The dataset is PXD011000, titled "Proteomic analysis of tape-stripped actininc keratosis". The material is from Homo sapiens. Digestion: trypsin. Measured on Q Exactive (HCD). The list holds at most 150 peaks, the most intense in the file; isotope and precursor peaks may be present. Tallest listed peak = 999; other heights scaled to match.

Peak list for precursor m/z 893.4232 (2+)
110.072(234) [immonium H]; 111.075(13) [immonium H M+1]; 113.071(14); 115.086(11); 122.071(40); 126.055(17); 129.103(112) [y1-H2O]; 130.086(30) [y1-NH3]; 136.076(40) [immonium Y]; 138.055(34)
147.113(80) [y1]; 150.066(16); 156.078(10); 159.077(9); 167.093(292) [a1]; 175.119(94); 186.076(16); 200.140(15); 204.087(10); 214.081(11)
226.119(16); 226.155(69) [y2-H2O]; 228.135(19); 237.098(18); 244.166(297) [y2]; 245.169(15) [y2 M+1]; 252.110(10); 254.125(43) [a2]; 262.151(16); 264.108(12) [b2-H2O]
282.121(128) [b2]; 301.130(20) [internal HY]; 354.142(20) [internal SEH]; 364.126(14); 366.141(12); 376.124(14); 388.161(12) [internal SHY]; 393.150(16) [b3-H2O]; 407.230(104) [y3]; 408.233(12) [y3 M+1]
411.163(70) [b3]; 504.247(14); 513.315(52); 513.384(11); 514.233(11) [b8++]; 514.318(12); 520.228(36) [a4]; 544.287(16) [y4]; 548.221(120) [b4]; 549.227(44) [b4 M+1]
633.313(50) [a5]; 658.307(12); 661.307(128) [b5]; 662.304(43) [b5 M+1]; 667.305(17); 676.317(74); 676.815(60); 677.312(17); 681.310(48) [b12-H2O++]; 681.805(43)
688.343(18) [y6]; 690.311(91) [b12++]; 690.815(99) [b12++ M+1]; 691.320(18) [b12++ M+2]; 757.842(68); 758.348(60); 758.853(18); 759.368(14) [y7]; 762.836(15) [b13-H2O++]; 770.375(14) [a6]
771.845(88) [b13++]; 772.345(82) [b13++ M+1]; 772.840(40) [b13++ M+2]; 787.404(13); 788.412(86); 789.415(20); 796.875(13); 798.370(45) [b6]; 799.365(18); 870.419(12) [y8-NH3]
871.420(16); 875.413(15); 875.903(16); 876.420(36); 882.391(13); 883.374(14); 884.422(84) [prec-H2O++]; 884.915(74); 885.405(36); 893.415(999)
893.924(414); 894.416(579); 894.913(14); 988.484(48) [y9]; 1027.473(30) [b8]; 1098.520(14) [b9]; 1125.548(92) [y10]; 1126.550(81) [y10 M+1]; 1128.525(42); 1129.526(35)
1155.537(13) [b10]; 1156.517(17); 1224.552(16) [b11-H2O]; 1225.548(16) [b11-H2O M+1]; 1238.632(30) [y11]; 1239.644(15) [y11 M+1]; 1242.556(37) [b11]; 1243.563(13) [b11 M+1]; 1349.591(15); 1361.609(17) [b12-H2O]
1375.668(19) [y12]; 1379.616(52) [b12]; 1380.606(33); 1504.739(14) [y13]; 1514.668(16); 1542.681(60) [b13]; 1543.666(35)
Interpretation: (+57.02)-HSEHIHTQAGSHYPK
Conf.: weak
Lower-ranked matches: H(+57.02)SEHIHTQAGSHYPK [very weak]